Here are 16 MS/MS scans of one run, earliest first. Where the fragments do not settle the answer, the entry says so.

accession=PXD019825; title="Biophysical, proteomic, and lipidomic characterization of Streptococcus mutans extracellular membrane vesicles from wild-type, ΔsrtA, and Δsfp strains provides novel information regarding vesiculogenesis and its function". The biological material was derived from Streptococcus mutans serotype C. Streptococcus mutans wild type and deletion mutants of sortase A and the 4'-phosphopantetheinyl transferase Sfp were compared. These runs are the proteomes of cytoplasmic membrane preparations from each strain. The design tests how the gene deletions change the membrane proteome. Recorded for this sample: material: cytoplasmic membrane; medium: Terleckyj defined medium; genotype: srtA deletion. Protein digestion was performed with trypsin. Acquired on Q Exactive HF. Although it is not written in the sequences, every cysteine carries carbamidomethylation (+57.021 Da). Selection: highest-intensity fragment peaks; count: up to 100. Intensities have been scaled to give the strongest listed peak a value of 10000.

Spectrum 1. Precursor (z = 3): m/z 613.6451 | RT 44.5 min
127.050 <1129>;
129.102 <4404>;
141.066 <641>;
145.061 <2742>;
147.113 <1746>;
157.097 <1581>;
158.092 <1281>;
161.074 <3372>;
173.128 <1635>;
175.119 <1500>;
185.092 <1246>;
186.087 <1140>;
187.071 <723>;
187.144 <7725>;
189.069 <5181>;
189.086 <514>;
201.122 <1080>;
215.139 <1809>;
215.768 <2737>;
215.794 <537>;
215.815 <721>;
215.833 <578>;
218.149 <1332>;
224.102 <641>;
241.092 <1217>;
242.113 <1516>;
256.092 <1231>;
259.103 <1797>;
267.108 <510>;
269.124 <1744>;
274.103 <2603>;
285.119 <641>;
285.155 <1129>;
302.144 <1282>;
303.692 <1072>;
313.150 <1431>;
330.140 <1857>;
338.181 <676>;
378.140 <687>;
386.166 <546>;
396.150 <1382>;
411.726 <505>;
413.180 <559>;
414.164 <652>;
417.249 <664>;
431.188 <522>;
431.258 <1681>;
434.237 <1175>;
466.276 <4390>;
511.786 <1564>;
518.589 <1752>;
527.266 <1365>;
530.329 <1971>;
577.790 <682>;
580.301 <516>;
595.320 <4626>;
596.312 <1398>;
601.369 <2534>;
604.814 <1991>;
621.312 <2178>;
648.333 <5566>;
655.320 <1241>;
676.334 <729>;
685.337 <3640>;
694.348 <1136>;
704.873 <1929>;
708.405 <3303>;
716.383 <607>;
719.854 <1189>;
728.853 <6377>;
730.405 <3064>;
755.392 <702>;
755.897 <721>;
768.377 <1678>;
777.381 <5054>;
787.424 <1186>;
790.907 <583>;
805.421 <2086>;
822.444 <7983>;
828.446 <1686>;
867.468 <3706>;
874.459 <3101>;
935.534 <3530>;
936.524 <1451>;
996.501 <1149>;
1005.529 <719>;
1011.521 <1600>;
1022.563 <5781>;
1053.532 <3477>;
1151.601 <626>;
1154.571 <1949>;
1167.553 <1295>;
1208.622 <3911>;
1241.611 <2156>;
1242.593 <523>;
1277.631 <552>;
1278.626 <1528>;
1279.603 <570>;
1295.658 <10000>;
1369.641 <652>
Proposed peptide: GSNATISGESLNLEYRK
Certainty: confident
Protein: MFS transporter (IGS65_006205, A0AAX1K0G0)
Protein positions: 258-274
Neutral mass: 1837.913 Da
Residues the ladder does not order: G1-S2, Y15-R16
Peaks accounted for: b2-H2O (127.050), y1-H2O (129.102), b2 (145.061), y1 (147.113), b3-H2O (241.092), int(SGE-H2O) (256.092), b3 (259.103), int(SGE) (274.103), a4 (302.144), b4 (330.140), y6(2+) (411.726), b5-H2O (413.180), b5-NH3 (414.164), b5 (431.188), y3 (466.276), y8(2+) (511.786), y4 (595.320), y10(2+) (604.814), y11(2+) (648.333), y12(2+) (704.873), y5 (708.405), y13(2+) (755.392), y13(2+) isotope (755.897), y14(2+) (790.907), y6-NH3 (805.421), y6 (822.444), y7 (935.534), y8-NH3 (1005.529), y8 (1022.563), y9 (1151.601), y10 (1208.622), y11-NH3 (1278.626), y11 (1295.658)

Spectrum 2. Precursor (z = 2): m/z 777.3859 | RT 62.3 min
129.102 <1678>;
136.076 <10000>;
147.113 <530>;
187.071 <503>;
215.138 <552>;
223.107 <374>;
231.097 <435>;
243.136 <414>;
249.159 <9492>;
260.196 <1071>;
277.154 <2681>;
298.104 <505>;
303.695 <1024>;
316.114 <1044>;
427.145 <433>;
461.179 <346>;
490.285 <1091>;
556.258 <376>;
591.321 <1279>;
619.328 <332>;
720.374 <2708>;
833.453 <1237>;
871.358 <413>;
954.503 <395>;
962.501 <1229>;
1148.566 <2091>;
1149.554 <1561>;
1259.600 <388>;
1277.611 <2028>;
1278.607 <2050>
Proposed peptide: YLEGEEITETELK
Certainty: confident
Protein: Elongation factor G (fusA, Q8DVV4)
Protein positions: 229-241
Neutral mass: 1552.757 Da
Residues the ladder does not order: Y1-L2, G4-E5, T10-E11
Peaks accounted for: y1-H2O (129.102), immonium Y (136.076), y1 (147.113), int(EG) (187.071), int(IT) (215.138), int(TE) (231.097), a2 (249.159), y2 (260.196), b2 (277.154), int(EGE-H2O) (298.104), int(EGE) (316.114), y4 (490.285), y5 (619.328), y6 (720.374), y7 (833.453), y8 (962.501), y10 (1148.566), y11-H2O (1259.600), y11 (1277.611), y11 isotope (1278.607)

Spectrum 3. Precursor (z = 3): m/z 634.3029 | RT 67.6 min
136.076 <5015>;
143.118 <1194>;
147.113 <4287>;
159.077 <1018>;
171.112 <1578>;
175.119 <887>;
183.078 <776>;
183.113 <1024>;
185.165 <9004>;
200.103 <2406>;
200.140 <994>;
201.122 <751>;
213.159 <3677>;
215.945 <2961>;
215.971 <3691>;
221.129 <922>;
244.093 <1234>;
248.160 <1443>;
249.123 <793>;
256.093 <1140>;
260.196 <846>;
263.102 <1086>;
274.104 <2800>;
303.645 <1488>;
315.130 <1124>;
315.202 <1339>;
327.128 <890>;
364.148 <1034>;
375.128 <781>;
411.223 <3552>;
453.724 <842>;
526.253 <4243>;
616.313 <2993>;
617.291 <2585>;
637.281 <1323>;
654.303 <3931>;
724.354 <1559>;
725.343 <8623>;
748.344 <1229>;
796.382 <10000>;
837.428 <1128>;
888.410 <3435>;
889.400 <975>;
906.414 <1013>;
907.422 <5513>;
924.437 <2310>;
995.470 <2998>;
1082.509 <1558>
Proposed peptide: LVGDTFDASAQAAQDYTK
Certainty: confident
Protein: L-threonine dehydratase (ilvA, A0AAX1K1M0)
Protein positions: 122-139
Neutral mass: 1899.887 Da
Residues the ladder does not order: L1-V2, G3-D7
Peaks accounted for: immonium Y (136.076), y1 (147.113), int(AS) (159.077), a2 (185.165), int(AQ) (200.103), b2 (213.159), int(TF-CO) (221.129), int(QD) (244.093), y2 (248.160), int(TF) (249.123), int(GDT-H2O) (256.093), int(FD) (263.102), int(GDT) (274.104), int(AQD) (315.130), int(DTF) (364.148), y3 (411.223), y8-H2O(2+) (453.724), y4 (526.253), y5-NH3 (637.281), y5 (654.303), y6 (725.343), b7 (748.344), y7 (796.382), b9-H2O (888.410), b9 (906.414), y8-NH3 (907.422), y8 (924.437), y9 (995.470), y10 (1082.509)

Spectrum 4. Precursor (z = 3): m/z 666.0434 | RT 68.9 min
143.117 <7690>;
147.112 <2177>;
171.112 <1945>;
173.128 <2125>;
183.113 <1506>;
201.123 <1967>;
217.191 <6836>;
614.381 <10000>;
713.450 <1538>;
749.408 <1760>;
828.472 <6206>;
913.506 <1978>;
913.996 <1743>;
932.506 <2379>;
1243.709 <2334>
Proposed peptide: AVFGHQLSSLKDVPLSGIK
Certainty: fairly confident
Protein: pyridoxal kinase (IGS65_008065, A0AAX1K207)
Protein positions: 57-75
Neutral mass: 1995.108 Da
Residues the ladder does not order: A1-V2, F3-L7, S8-K11, P14-I18
Peaks accounted for: a2 (143.117), y1 (147.112), b2 (171.112), int(LS-CO) (173.128), int(LS-H2O) (183.113), int(LS) (201.123), y6 (614.381), y7 (713.450), y8 (828.472), y17(2+) (913.506), y12 (1243.709)

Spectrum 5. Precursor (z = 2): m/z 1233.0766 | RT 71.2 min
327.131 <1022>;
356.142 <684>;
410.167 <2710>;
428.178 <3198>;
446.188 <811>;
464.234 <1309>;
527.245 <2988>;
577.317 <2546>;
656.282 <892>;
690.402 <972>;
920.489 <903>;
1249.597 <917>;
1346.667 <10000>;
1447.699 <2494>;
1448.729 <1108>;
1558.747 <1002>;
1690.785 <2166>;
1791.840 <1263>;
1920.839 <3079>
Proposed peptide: ESQTVETDQTPEEATEIIETSK
Certainty: fairly confident
Protein: Secreted protein (SMU_1787c, Q8DSJ6)
Protein positions: 86-107
Neutral mass: 2464.139 Da
Residues the ladder does not order: E1-T4, V5-E6, D8-Q9, E12-A14, T15-E16, E19-K22
Peaks accounted for: b3-H2O (327.131), int(PEE) (356.142), b4-H2O (428.178), b4 (446.188), y4 (464.234), b5-H2O (527.245), y5 (577.317), b6-H2O (656.282), y6 (690.402), y8 (920.489), y11 (1249.597), y12 (1346.667), y13 (1447.699), y14-NH3 (1558.747), y15 (1690.785), y16 (1791.840)

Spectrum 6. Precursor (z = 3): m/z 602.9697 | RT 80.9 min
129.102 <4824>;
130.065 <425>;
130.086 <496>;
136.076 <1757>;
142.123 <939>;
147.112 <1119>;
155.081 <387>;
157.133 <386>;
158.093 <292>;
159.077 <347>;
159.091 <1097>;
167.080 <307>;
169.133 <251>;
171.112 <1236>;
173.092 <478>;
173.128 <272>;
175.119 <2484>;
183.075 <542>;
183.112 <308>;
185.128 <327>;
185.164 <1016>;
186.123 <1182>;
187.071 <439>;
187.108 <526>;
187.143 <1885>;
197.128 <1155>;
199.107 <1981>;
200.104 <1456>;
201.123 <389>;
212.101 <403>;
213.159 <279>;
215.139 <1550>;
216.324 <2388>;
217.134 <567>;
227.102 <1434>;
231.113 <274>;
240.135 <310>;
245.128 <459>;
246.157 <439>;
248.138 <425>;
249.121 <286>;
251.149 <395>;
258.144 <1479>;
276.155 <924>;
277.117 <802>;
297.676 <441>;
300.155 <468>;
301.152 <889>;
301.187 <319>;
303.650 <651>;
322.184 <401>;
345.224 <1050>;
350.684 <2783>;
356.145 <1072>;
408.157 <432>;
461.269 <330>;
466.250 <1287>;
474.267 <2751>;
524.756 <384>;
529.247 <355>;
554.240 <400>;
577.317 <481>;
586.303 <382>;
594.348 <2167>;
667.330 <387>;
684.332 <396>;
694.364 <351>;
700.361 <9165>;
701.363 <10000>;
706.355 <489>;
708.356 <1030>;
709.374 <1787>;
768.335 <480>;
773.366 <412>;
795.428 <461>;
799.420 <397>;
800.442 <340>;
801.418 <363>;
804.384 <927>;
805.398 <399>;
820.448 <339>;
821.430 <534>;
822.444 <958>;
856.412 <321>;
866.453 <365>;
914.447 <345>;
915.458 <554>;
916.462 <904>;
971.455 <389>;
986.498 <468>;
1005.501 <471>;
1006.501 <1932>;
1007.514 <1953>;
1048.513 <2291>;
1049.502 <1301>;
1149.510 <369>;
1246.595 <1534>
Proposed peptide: ITAQFPTPFHLYDEK
Certainty: fairly confident
Protein: Diaminopimelate decarboxylase (IGS65_000180, A0AAX1K2E6)
Protein positions: 14-28
Neutral mass: 1805.887 Da
Residues the ladder does not order: I1-T2, A3-F5, P6-T7, P8-F9, Y12-D13
Peaks accounted for: y1-H2O (129.102), y1-NH3 (130.086), immonium Y (136.076), y1 (147.112), a2 (187.143), b2-H2O (197.128), b2 (215.139), y2-H2O (258.144), y2 (276.155), int(TAQ) (301.152), y8(2+) (524.756), y4 (554.240), y5 (667.330), b12-NH3(2+) (700.361), y6 (804.384), b9-NH3 (986.498), y8 (1048.513), y10 (1246.595)
Likely co-fragmented peptide: GKIMFEIADVPEEVAR, charge 3, m/z 601.98; its peaks: y1 (175.119), b2 (186.123), y2 (246.157), y3 (345.224), y4 (474.267), b5 (577.317), b6 (706.355), b9 (1005.501)

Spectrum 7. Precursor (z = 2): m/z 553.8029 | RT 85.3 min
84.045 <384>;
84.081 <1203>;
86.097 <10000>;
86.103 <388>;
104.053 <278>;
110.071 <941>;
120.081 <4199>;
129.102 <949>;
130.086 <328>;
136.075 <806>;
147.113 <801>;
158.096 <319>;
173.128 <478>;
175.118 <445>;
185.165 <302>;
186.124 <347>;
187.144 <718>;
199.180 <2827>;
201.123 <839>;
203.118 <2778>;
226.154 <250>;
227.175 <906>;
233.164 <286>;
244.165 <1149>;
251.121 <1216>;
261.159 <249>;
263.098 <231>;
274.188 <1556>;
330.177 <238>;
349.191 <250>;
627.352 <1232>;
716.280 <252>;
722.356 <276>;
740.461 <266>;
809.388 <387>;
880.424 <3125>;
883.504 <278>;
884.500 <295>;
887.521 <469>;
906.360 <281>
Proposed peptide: LIASFWDVR
Certainty: confident
Protein: ABC transporter ATP-binding protein (IGS65_002475, A0AAX1K4R3)
Protein positions: 382-390
Neutral mass: 1105.591 Da
Residues the ladder does not order: F5-D7
Peaks accounted for: immonium L/I (86.097), immonium F (120.081), y1 (175.118), a2 (199.180), b2 (227.175), y2 (274.188), y5 (722.356), y6 (809.388), y7 (880.424)

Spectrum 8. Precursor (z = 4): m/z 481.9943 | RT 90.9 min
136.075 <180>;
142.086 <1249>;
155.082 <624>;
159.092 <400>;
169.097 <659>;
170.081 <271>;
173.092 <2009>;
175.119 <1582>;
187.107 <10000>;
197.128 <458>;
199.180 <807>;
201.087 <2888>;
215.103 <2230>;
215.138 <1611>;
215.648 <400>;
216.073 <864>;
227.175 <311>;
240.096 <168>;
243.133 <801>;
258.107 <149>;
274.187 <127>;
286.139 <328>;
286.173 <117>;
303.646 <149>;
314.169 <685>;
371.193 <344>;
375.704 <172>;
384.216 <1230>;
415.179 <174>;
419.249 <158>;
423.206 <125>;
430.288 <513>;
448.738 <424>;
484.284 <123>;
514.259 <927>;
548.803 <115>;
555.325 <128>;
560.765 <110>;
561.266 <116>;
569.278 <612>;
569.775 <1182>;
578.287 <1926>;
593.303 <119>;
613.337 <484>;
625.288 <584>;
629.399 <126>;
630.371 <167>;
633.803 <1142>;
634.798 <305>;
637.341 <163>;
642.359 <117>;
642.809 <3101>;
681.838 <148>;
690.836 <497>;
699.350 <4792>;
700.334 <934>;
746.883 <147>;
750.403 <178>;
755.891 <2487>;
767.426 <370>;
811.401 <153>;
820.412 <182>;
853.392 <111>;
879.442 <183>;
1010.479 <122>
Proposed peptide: DVAEILEQMEHAEVRR
Certainty: confident
Protein: Polyribonucleotide nucleotidyltransferase (pnp, Q8DWB2)
Protein positions: 295-310
Neutral mass: 1923.948 Da
Residues the ladder does not order: D1-V2, A12-E13, V14-R15
Peaks accounted for: int(AE-CO) (173.092), y1 (175.119), a2 (187.107), int(IL-CO) (199.180), int(AE) (201.087), b2 (215.103), int(EI-CO) (215.138), y3(2+) (215.648), int(IL) (227.175), int(EQ-H2O) (240.096), int(EI) (243.133), int(EQ) (258.107), b3 (286.139), int(AEI) (314.169), int(LEQ) (371.193), y6-NH3(2+) (375.704), y6(2+) (384.216), b4 (415.179), y3 (430.288), y7(2+) (448.738), y8(2+) (514.259), y9-H2O(2+) (569.278), y9-NH3(2+) (569.775), y9(2+) (578.287), y5-NH3 (613.337), y5 (630.371), y10-H2O(2+) (633.803), y10(2+) (642.809), y11-NH3(2+) (690.836), y11(2+) (699.350), y12-H2O(2+) (746.883), y6-NH3 (750.403), y12(2+) (755.891), y6 (767.426), y13-H2O(2+) (811.401), y13(2+) (820.412), y7-NH3 (879.442), y8-NH3 (1010.479)

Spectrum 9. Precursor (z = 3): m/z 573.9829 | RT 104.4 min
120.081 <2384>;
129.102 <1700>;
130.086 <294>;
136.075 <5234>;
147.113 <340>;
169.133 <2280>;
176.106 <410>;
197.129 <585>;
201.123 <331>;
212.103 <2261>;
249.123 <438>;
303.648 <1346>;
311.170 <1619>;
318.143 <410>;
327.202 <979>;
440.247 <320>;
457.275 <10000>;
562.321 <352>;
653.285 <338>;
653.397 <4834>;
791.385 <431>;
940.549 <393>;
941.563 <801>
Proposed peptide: FTSLLNDYLPVPNVK
Certainty: fairly confident
Protein: Fructokinase (IGS65_009250, A0AAX1K2U0)
Protein positions: 251-265
Neutral mass: 1718.927 Da
Residues the ladder does not order: F1-T2, S3-L5, N6-D7, Y8-L9, P10-V11, P12-V14
Peaks accounted for: immonium F (120.081), y1-H2O (129.102), y1-NH3 (130.086), immonium Y (136.075), y1 (147.113), int(PV-CO) (169.133), int(PV) (197.129), int(SL) (201.123), int(PN) (212.103), b2 (249.123), int(VPN) (311.170), b3-H2O (318.143), y6(2+) (327.202), y4-NH3 (440.247), y4 (457.275), b5 (562.321), y6 (653.397), b7 (791.385)

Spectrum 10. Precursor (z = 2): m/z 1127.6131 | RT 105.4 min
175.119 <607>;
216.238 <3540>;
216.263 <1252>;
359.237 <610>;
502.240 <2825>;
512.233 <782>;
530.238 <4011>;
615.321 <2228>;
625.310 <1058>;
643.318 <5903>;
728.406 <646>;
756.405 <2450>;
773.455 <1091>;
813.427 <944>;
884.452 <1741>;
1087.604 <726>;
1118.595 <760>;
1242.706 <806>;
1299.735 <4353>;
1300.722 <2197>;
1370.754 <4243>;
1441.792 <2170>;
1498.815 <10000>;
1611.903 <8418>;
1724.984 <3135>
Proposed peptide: SFTGHLLGAAGGVEAIATIEAIR
Certainty: fairly confident
Protein: 3-oxoacyl-[acyl-carrier-protein] synthase 2 (fabF, A0AAX1K2D4)
Protein positions: 333-355
Neutral mass: 2253.212 Da
Residues the ladder does not order: S1-H5, G12-I16, A17-E20, A21-I22
Peaks accounted for: y1 (175.119), y3 (359.237), a5 (502.240), b5-H2O (512.233), b5 (530.238), a6 (615.321), b6-H2O (625.310), b6 (643.318), a7 (728.406), b7 (756.405), y7 (773.455), b8 (813.427), b9 (884.452), prec-H2O(2+) (1118.595), y12 (1242.706), y13 (1299.735), y14 (1370.754), y15 (1441.792), y16 (1498.815), y17 (1611.903), y18 (1724.984)

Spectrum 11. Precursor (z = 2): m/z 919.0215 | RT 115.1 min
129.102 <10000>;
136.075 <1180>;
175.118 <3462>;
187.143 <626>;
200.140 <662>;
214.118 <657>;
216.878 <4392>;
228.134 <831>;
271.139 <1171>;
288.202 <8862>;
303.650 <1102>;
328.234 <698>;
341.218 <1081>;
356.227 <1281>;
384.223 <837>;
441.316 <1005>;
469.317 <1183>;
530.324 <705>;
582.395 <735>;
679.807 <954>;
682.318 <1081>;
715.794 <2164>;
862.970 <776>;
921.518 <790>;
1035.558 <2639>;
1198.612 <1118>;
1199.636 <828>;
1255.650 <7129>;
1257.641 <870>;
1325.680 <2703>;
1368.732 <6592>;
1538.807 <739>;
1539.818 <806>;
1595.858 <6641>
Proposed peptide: IKGGILGYNFMLLLER
Certainty: confident
Protein: Small ribosomal subunit protein uS4 (rpsD, P59133)
Protein positions: 78-93
Neutral mass: 1836.028 Da
Residues the ladder does not order: I1-K2, F10-L12, L13-E15
Peaks accounted for: immonium Y (136.075), y1 (175.118), int(GGI) (228.134), a4 (328.234), int(GGIL) (341.218), b4 (356.227), a5 (441.316), b5 (469.317), y4 (530.324), b6 (582.395), y7 (921.518), y8 (1035.558), y9 (1198.612), y10 (1255.650), y11 (1368.732), y14 (1595.858)

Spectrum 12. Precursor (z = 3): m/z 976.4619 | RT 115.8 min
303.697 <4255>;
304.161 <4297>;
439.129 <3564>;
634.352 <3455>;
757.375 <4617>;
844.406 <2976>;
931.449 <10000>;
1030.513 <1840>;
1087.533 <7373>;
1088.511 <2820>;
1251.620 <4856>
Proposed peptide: LADEGIYEIDGICYDLGVSSPQLDER
Certainty: tentative
Neutral mass: 2926.364 Da
Peaks accounted for: y2 (304.161), int(CYD) (439.129), y6 (757.375), y7 (844.406), y8 (931.449), y9 (1030.513), y10 (1087.533)

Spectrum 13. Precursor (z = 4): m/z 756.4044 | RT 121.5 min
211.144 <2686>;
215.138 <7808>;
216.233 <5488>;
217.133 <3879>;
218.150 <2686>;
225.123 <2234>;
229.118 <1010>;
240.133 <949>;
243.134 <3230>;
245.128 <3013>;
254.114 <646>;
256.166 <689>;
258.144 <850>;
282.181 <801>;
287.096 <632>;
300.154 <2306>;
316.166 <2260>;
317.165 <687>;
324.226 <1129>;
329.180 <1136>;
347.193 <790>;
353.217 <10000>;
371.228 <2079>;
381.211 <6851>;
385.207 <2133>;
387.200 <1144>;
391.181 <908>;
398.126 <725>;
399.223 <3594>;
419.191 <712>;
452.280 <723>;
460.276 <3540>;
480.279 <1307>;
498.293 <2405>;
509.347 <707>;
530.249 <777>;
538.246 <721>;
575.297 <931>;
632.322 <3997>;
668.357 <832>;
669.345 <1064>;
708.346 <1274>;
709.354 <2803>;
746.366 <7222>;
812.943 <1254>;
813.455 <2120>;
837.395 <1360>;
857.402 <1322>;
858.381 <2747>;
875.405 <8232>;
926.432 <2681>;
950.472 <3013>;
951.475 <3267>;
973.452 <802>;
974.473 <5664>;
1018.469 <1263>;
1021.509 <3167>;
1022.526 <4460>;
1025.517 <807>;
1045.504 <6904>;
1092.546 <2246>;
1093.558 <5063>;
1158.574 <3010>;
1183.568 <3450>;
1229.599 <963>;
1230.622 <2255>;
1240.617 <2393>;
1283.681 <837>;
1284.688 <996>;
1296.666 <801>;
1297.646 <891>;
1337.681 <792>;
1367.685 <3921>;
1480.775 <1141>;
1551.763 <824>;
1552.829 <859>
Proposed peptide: EIGVVPLLTNEEEKELAIAVENGDLEAK
Certainty: fairly confident
Protein: RNA polymerase sigma factor SigA (sigA, O33662)
Protein positions: 107-134
Neutral mass: 3021.588 Da
Residues the ladder does not order: E1-I2, P6-I18, A27-K28
Peaks accounted for: int(PL) (211.144), a2 (215.138), y2 (218.150), b2-H2O (225.123), int(VE) (229.118), int(EK-H2O) (240.133), b2 (243.134), int(GVV) (256.166), int(EK) (258.144), int(NGD) (287.096), b3 (300.154), int(PLL) (324.226), y3-H2O (329.180), y3 (347.193), int(GVVP) (353.217), a4 (371.228), b4-H2O (381.211), b4 (399.223), y4 (460.276), b5-H2O (480.279), b5 (498.293), y5 (575.297), y6 (632.322), int(PLLTNE) (668.357), y7 (746.366), y8-H2O (857.402), y8-NH3 (858.381), y8 (875.405), y9 (974.473), y10 (1045.504), y20-H2O(2+) (1092.546)

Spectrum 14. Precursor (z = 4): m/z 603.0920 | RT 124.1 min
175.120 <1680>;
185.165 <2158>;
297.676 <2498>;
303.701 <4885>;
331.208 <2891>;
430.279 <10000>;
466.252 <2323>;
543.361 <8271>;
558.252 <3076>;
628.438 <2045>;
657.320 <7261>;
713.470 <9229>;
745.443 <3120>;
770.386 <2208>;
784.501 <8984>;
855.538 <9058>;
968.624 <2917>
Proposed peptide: DGKADAVLSAGNTGALLAAGLLVVGR
Certainty: fairly confident
Protein: Phosphate acyltransferase (plsX, Q8DWL9)
Protein positions: 89-114
Neutral mass: 2408.339 Da
Residues the ladder does not order: D1-A6, L8-L16, G20-L21, V24-G25
Peaks accounted for: y1 (175.120), y3 (331.208), y4 (430.279), y5 (543.361), b6 (558.252), b7 (657.320), y7 (713.470), y8 (784.501), y9 (855.538), y10 (968.624)

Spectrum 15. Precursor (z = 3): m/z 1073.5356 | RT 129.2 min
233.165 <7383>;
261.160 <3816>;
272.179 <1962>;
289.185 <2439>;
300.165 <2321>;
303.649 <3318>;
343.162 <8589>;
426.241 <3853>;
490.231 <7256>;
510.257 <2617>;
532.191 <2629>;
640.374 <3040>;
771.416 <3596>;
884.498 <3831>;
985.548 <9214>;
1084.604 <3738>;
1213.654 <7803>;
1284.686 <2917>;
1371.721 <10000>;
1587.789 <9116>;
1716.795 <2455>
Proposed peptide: FLNDLALIADTDEAESESAEVTLMTLHAAK
Certainty: fairly confident
Protein: ATP-dependent DNA helicase (pcrA, A0AAX1K3J8)
Protein positions: 537-566
Neutral mass: 3217.585 Da
Residues the ladder does not order: F1-L2, N3-D4, L5-E15, S16-E17, T25-L26, A28-K30
Peaks accounted for: a2 (233.165), b2 (261.160), y3 (289.185), int(LND) (343.162), y4 (426.241), b4 (490.231), y6 (640.374), y7 (771.416), y8 (884.498), y9 (985.548), y10 (1084.604), y11 (1213.654), y12 (1284.686), y13 (1371.721), y15 (1587.789)

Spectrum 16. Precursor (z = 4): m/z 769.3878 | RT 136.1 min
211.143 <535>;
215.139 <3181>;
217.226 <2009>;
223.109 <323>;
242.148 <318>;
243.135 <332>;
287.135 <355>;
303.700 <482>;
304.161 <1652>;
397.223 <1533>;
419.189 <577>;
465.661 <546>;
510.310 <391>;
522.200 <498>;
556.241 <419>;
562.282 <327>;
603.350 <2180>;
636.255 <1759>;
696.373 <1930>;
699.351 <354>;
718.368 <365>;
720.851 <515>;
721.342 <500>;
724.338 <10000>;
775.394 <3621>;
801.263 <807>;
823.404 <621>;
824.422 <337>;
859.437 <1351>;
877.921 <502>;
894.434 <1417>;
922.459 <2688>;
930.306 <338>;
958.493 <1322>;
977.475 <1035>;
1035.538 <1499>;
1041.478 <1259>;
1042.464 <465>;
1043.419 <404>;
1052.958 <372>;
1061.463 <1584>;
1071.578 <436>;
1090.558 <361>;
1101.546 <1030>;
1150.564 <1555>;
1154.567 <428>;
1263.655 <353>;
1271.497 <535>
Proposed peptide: EIPIWIADYVLASYGTGAIM(+15.99)AVPAHDER
Certainty: fairly confident
Protein: Leucine--tRNA ligase (leuS, Q8DS85)
Protein positions: 319-346
Neutral mass: 3073.522 Da
Residues the ladder does not order: E1-I2, P3-Y9, V10-Y14, G15-A18, P23-A24, E27-R28
Peaks accounted for: a2 (215.139), int(GAI) (242.148), b2 (243.135), y2-NH3 (287.135), y2 (304.161), int(PIW) (397.223), y3 (419.189), int(IPIW) (510.310), y4 (556.241), int(PIWIAD) (696.373), y14(2+) (720.851), y6 (724.338), y7 (823.404), y8 (894.434), y9-CH4SO (977.475), y9 (1041.478), y10-CH4SO (1090.558), b9 (1101.546), y10 (1154.567)